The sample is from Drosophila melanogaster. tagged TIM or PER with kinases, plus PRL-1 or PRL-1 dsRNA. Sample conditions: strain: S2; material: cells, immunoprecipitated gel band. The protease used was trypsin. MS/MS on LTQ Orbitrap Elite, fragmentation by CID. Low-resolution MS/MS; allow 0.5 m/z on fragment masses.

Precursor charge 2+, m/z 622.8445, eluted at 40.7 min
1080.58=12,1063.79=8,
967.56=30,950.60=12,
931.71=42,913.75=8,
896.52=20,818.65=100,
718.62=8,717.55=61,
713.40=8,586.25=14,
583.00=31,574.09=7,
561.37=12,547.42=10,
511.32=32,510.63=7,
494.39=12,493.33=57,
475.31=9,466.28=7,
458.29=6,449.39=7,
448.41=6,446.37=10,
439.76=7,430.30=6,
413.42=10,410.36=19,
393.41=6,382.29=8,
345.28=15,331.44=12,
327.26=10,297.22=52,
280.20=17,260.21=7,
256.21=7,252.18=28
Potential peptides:
  (cam)-QQLTLGTDAIK: 40%
Neutral mass: 1243.674 Da
Identified fragments:
m/z 260.21: y2
m/z 297.22: b2-17
m/z 331.44: y3
m/z 410.36: b3-17
m/z 446.37: y4
m/z 466.28: y9(2+)
m/z 511.32: b4-17
m/z 547.42: y5
m/z 717.55: y7
m/z 718.62: y7 isotope
m/z 818.65: y8
m/z 896.52: b8-18
m/z 913.75: y9-18
m/z 931.71: y9
m/z 967.56: b9-18